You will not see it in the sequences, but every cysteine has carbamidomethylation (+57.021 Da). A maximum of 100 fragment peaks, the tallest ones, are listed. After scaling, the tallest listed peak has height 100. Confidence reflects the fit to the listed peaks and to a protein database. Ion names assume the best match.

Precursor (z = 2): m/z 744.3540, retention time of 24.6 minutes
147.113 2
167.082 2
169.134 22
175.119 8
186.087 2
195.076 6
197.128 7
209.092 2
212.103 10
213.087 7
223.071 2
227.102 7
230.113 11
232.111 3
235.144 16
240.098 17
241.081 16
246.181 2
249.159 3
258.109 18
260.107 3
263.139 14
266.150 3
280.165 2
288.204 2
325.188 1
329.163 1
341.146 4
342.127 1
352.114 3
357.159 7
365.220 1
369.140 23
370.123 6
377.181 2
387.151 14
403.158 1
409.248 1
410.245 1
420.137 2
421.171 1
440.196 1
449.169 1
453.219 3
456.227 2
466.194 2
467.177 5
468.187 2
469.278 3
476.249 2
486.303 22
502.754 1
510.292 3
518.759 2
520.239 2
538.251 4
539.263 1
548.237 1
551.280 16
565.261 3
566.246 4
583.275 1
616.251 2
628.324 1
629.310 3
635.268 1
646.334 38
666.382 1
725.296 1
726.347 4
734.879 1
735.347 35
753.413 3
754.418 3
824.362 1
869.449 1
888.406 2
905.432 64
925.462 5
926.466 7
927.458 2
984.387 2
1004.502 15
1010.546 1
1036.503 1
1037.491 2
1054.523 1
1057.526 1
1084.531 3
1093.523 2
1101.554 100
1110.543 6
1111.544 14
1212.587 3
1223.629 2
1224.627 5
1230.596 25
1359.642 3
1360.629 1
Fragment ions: y1 175.119, y2 288.204, y4 486.303, y5 646.334, y7 905.432, y7++ 453.219, y8 1004.502, y8++ 502.754, y9 1101.554, y9++ 551.280, y10 1230.596, y11 1359.642, b2 258.109, b3 387.151, b5 583.275, y4-NH3 469.278, y5-H2O 628.324, y5-NH3 629.310, y7-NH3 888.406, y9-NH3 1084.531, y10-H2O 1212.587, b2-H2O 240.098, b2-NH3 241.081, b3-H2O 369.140, b3-NH3 370.123, b4-H2O 466.194, b4-NH3 467.177, b5-H2O 565.261, b5-NH3 566.246, b6-H2O 725.296, b7-H2O 824.362, b8-H2O 984.387, a2 230.113, prec-H2O++ 735.347, internal PV-CO 169.134, internal PV 197.128, internal EP-H2O 209.092, internal EP 227.102, internal VC-CO 232.111, internal VC 260.107, internal PVC 357.159, internal CVC 420.137, internal PVCV 456.227
Rank 1: QEEPVCVCPTLR (prob. 99%)
Formula: C61H102N18O21S2
Precursor error: +1.8 ppm
Backbone bonds with an ion: 9 of 11
Probable co-eluting peptide: VYIGQGDSGVTYVK/2 at m/z 743.39, with y1 147.113, y2 246.181, b2 263.139, y4 510.292, y6 666.382, y7 753.413, y9 925.462, y11 1110.543, y12 1223.629

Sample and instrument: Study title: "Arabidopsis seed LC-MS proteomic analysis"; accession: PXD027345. The analysed material came from Arabidopsis thaliana. Recorded for this sample: strain: Columbia-0; material: germinating seeds; genotype: wild type; extract: total protein, chloroform/methanol precipitation, tryptic digest. Proteolysis was carried out with trypsin. The measurements used Q Exactive HF as the mass spectrometer and HCD for fragmentation.